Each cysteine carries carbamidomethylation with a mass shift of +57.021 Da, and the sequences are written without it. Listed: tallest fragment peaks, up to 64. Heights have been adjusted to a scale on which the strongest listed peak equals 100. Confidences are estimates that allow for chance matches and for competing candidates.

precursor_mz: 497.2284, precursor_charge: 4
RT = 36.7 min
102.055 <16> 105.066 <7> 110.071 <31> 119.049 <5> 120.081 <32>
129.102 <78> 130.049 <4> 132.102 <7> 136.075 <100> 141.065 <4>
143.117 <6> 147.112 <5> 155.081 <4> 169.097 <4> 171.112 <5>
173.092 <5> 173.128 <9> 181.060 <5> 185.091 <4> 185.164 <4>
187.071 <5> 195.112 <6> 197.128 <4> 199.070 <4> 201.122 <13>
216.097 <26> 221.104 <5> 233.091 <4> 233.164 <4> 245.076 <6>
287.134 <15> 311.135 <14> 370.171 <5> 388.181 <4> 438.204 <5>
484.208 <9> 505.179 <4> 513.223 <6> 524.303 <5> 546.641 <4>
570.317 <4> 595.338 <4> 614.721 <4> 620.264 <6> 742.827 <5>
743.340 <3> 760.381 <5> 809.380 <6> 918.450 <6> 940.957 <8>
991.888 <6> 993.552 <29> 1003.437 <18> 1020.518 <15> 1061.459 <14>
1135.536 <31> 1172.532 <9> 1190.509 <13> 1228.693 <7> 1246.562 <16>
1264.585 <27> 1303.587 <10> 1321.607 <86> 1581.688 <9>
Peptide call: SQATNYGEDLTRHHDEL, 99%
Mods: none; Formula: C82H124N26O32; Precursor mass error: -1.5 ppm; Share of listed intensity explained: 55%; Bond coverage: 9 of 16; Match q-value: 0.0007; Measured neutral mass: 1984.884 Da; Order not shown by the fragments: S1-Q2, N5-Y6, L10-H13, H14-E16
Assignments: 136.08 Y immonium | 1321.61 y(11) | 1135.54 y(9) | 110.07 H immonium | 1264.59 y(10) | 216.10 b(2) | 102.06 E immonium | 1246.56 y(10)-H2O | 1020.52 y(8) | 287.13 b(3) | 1061.46 b(10)-H2O | 1303.59 y(11)-H2O | 484.21 b(5)-H2O | 1581.69 y(13)-NH3 | 132.10 y(1) | 513.22 y(4) | 245.08 internal ED | 187.07 internal GE | 370.17 b(4)-H2O | 173.09 internal AT | 155.08 internal AT-H2O | 388.18 b(4) | 199.07 b(2)-NH3

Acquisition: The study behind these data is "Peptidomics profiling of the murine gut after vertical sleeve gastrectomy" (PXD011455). The sample was prepared from Mus musculus. Note that the peptides were measured with no protease digestion. The mass spectrometer was Q Exactive.